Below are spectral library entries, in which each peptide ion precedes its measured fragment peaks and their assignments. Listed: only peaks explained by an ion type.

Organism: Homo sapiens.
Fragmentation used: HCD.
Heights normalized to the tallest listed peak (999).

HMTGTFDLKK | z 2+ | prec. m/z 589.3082
110.072 / 752 (Imm-H)
120.081 / 53 (Imm-F)
129.103 / 999 (y1-H2O)
130.086 / 251 (y1-NH3)
147.113 / 331 (y1)
159.077 / 38 (int TG)
241.113 / 105 (a2)
242.186 / 113 (int LK)
269.107 / 950 (b2)
275.208 / 226 (y2)
370.153 / 52 (b3)
388.293 / 321 (y3)
580.302 / 225 (parent-H2O++)
650.388 / 71 (y5)
885.392 / 114 (b8-H2O)
903.407 / 205 (b8)
909.505 / 974 (y8)
1031.498 / 82 (b9)
1040.542 / 359 (y9)
Match probability: 99%

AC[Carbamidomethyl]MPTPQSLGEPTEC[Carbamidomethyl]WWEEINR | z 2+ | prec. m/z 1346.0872
171.113 / 104 (int LG)
175.118 / 173 (y1)
198.123 / 70 (int PQ-CO)
199.107 / 79 (int PT)
226.118 / 419 (int PQ)
232.075 / 769 (b2)
289.161 / 248 (y2)
295.139 / 73 (int PQS-H2O)
312.136 / 82 (int MPT-H2O)
313.149 / 203 (int PQS)
330.146 / 117 (int MPT)
363.115 / 271 (b3)
402.245 / 159 (y3)
424.220 / 190 (int PTPQ)
426.233 / 122 (int PQSL)
511.251 / 28 (int PTPQS)
531.287 / 264 (y4)
561.214 / 40 (b5)
612.296 / 220 (int PQSLGE)
660.329 / 258 (y5)
846.404 / 256 (y6)
986.442 / 66 (b9)
1032.490 / 137 (y7)
1056.964 / 29 (y17-H2O++)
1057.472 / 105 (y17-NH3++)
1065.979 / 520 (y17++)
1156.022 / 70 (y19-H2O++)
1165.036 / 143 (y19++)
1172.504 / 70 (b11)
1192.518 / 158 (y8)
1230.546 / 30 (y20++)
1321.562 / 33 (y9)
1322.574 / 34 (y9 isotope)
1502.628 / 36 (y11-NH3)
1519.662 / 999 (y11)
1648.701 / 111 (y12)
1705.724 / 622 (y13)
1905.838 / 166 (y15)
Match probability: 99%

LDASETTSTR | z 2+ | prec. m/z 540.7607
84.045 / 46 (Imm-E-H2O)
86.097 / 999 (Imm-L/I)
102.055 / 105 (Imm-E)
131.082 / 40 (int AS-CO)
159.077 / 122 (int AS)
175.119 / 108 (y1)
201.124 / 332 (a2)
229.118 / 736 (b2)
276.169 / 37 (y2)
300.156 / 112 (b3)
363.198 / 55 (y3)
369.175 / 32 (b4-H2O)
464.248 / 219 (y4)
565.295 / 429 (y5)
694.337 / 306 (y6)
781.370 / 488 (y7)
834.393 / 48 (y8-H2O)
852.406 / 550 (y8)
967.431 / 460 (y9)
Match probability: 99%

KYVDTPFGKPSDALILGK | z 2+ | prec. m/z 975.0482
129.103 / 893 (y1-H2O)
130.087 / 150 (y1-NH3)
136.077 / 141 (Imm-Y)
147.114 / 234 (y1)
185.130 / 175 (int AL)
186.125 / 290 (y2-H2O)
204.136 / 599 (y2)
217.136 / 187 (int PF-CO)
245.130 / 159 (int PF)
274.157 / 164 (b2-H2O)
292.168 / 134 (b2)
298.215 / 127 (int ALI)
300.121 / 353 (int PSD)
302.154 / 146 (int PFG)
317.221 / 949 (y3)
371.159 / 311 (int PSDA)
373.226 / 378 (b3-H2O)
391.237 / 320 (b3)
430.248 / 328 (int PFGK)
430.307 / 388 (y4)
484.245 / 443 (int PSDAL)
488.253 / 175 (b4-H2O)
506.265 / 631 (b4)
579.318 / 189 (a5)
589.303 / 512 (b5-H2O)
597.330 / 353 (int PSDALI)
607.313 / 752 (b5)
614.430 / 382 (y6)
722.423 / 147 (y14++)
760.401 / 215 (b14++)
816.944 / 232 (b15++)
817.444 / 301 (b15++ isotope)
829.463 / 134 (y16++)
851.436 / 178 (b7)
873.484 / 185 (b16++)
895.526 / 180 (y9-H2O)
908.458 / 133 (b8)
911.000 / 141 (y17++)
913.541 / 999 (y9)
966.047 / 221 (parent-H2O++)
1036.554 / 427 (b9)
1098.666 / 191 (y11)
1335.659 / 137 (b12)
1336.657 / 144 (b12 isotope)
1342.785 / 809 (y13)
1443.826 / 232 (y14)
1632.880 / 204 (b15)
Match probability: 99%

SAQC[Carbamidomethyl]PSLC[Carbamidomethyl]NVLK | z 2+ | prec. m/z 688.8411
101.071 / 390 (Imm-Q)
129.102 / 57 (y1-H2O)
131.081 / 197 (a2)
133.043 / 64 (Imm-C(cam))
147.113 / 61 (y1)
159.076 / 193 (b2)
185.091 / 20 (int PS)
200.103 / 65 (int AQ)
259.143 / 33 (a3)
260.196 / 63 (y2)
261.102 / 89 (int QC[Carbamidomethyl]-CO)
269.126 / 30 (b3-H2O)
287.135 / 324 (b3)
289.096 / 132 (int QC[Carbamidomethyl])
359.268 / 22 (y3)
447.165 / 103 (b4)
465.758 / 131 (y8++)
473.313 / 32 (y4)
545.774 / 93 (y9++)
600.800 / 112 (y10-H2O++)
633.339 / 97 (y5)
671.315 / 105 (int PSLC[Carbamidomethyl]NV)
746.420 / 63 (y6)
833.457 / 105 (y7)
930.507 / 999 (y8)
1090.536 / 278 (y9)
1201.582 / 57 (y10-NH3)
Match probability: 99%